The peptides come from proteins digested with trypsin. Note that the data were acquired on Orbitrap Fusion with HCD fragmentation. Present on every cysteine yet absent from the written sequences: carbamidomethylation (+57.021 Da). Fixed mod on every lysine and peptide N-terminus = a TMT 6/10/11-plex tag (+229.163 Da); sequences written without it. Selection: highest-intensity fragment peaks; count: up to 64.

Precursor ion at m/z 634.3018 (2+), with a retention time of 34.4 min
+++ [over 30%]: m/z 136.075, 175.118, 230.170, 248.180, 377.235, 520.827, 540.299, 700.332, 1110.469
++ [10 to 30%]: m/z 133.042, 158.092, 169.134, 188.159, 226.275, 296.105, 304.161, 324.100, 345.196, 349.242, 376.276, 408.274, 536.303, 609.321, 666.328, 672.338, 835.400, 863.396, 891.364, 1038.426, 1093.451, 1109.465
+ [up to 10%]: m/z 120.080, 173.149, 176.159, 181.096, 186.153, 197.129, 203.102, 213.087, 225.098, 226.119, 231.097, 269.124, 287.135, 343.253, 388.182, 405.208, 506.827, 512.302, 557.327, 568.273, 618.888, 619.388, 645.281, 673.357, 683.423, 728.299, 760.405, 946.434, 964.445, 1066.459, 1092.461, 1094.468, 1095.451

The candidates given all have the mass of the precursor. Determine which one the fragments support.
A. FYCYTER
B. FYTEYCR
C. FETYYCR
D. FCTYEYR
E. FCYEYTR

The peptide is FYCYTER (A). The counts of b and y ions that match are 11 for A, 5 for B, 3 for C, 3 for D and 5 for E.

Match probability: 99%
Peaks accounted for: {"175.118": "y(1)+", "304.161": "y(2)+", "405.208": "y(3)+", "568.273": "y(4)+", "728.299": "y(5)+", "891.364": "y(6)+", "377.235": "b(1)+", "540.299": "b(2)+", "700.332": "b(3)+", "863.396": "b(4)+", "964.445": "b(5)+", "158.092": "y(1)-NH3+", "287.135": "y(2)-NH3+", "388.182": "y(3)-NH3+", "946.434": "b(5)-H2O+", "349.242": "a(1)+", "512.302": "a(2)+", "672.338": "a(3)+", "835.400": "a(4)+", "203.102": "internal-TE-CO", "213.087": "internal-TE-H2O", "231.097": "internal-TE", "296.105": "internal-YC-CO", "324.100": "internal-YC", "120.080": "immonium F", "133.042": "immonium C(cam)", "136.075": "immonium Y", "230.170": "tag ion"}